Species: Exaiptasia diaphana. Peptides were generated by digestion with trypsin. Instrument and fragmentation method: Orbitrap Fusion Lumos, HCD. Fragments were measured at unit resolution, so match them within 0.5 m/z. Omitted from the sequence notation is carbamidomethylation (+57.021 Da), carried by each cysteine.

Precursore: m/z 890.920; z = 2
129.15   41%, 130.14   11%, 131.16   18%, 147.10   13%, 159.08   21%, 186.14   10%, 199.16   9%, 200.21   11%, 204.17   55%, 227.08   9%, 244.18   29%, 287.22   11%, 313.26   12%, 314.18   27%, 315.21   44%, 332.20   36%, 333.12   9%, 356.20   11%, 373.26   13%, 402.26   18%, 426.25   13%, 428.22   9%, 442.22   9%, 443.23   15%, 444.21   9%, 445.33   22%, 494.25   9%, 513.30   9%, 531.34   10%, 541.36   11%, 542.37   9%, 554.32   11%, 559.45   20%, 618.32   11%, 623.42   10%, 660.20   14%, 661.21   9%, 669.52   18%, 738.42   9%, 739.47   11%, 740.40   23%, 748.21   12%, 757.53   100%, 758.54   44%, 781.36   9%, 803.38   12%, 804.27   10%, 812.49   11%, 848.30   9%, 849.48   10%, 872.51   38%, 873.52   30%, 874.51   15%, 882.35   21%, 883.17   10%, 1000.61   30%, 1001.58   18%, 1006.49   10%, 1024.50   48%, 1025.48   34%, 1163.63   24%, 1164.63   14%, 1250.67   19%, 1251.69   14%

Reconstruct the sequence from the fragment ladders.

Precursor: m/z 890.920; charge: 2+; neutral mass: 1779.825 Da.

The y series is read from the C-terminus and starts from water plus a proton (19.018):
y1 147.10: +128.08 = K/Q
y2 204.17: +57.07 = G
y3 332.20: +128.03 = K/Q
y4 445.33: +113.13 = L/I
y5 559.45: +114.12 = N
y7 757.53: +198.08 = a gap that fits P + T, or V + V (order open)
y8 872.51: +114.98 = D
y9 1000.61: +128.10 = K/Q
y10 1163.63: +163.02 = Y
y11 1250.67: +87.04 = S
Mass difference, last y ion to MH+: 530.16 = an unresolved gap

We read the b series from the N-terminus, starting from a proton (1.007):
b2 159.08: +158.07 = a gap that fits A + S, or G + T (order open)
b3 287.22: +128.14 = K/Q
b4 402.26: +115.04 = D
b5 531.34: +129.08 = E
b6 618.32: +86.98 = S
b7 781.36: +163.04 = Y
b9 1024.50: +243.14 = a gap that fits D + K/Q, or E + N, or G + W, or R + S (order open)

These steps get as far as <gap 158.07>(K/Q)DESY(K/Q)D<gap 198.08>NL(K/Q)G(K/Q), leaving the gaps open. Leu and Ile weigh the same, so both are written L.

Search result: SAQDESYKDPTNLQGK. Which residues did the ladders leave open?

The gap of 158.07 is SA, calculated 158.069.
The gap of 198.08 is PT, calculated 198.100.
Whole peptide: calculated 1779.828 Da, measured 1779.825.

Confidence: 0.99
Ion assignments:
m/z 757.53: y7
m/z 204.17: y2
m/z 1024.50: b9
m/z 315.21: y3-NH3
m/z 758.54: y7 13C
m/z 129.15: y1-H2O
m/z 872.51: y8
m/z 332.20: y3
m/z 1025.48: b9 13C
m/z 1000.61: y9
m/z 314.18: y3-H2O
m/z 1163.63: y10
m/z 445.33: y4
m/z 159.08: b2
m/z 559.45: y5
m/z 1250.67: y11
m/z 131.16: a2
m/z 1001.58: y9 13C
m/z 402.26: b4
m/z 1251.69: y11 13C
m/z 1164.63: y10 13C
m/z 147.10: y1
m/z 748.21: y13++
m/z 739.47: y7-H2O
m/z 541.36: y5-H2O
m/z 618.32: b6
m/z 287.22: b3
m/z 186.14: y2-H2O
m/z 1006.49: b9-H2O
m/z 531.34: b5
m/z 781.36: b7
m/z 513.30: b5-H2O